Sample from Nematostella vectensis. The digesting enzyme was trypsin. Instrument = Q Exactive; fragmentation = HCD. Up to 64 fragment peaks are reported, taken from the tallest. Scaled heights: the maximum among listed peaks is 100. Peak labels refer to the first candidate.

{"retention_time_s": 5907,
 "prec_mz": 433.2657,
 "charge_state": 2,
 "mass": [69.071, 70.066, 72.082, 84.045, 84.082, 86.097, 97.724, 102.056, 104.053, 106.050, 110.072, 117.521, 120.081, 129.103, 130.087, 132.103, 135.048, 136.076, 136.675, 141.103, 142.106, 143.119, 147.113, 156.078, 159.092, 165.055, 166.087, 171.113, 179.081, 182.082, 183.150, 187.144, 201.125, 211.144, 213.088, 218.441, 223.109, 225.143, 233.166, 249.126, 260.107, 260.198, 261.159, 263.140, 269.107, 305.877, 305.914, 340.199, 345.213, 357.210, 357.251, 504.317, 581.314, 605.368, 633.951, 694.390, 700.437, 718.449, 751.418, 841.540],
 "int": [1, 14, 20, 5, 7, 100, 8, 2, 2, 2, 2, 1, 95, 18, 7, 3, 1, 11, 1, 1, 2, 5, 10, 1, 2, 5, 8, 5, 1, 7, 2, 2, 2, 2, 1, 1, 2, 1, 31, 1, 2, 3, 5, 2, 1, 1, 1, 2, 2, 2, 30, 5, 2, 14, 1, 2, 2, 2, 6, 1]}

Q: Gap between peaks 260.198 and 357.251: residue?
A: Observed difference: 97.053. Matching residue: proline (P). Residue mass: 97.053.

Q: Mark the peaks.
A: [(70.07, "imm P"), (84.08, "imm K-NH3"), (86.10, "imm L/I"), (120.08, "imm F"), (129.10, "y1-H2O"), (130.09, "y1-NH3"), (147.11, "y1"), (183.15, "internal PL-CO"), (211.14, "internal PL"), (233.17, "a2"), (260.20, "y2"), (261.16, "b2"), (357.25, "y3"), (504.32, "y4"), (605.37, "y5"), (700.44, "y6-H2O"), (718.45, "y6")]

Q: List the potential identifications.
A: FLTFPLK
Confidence: 99%

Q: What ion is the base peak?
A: m/z 86.097 is assigned as imm L/I, that is, the immonium ion of leucine or isoleucine.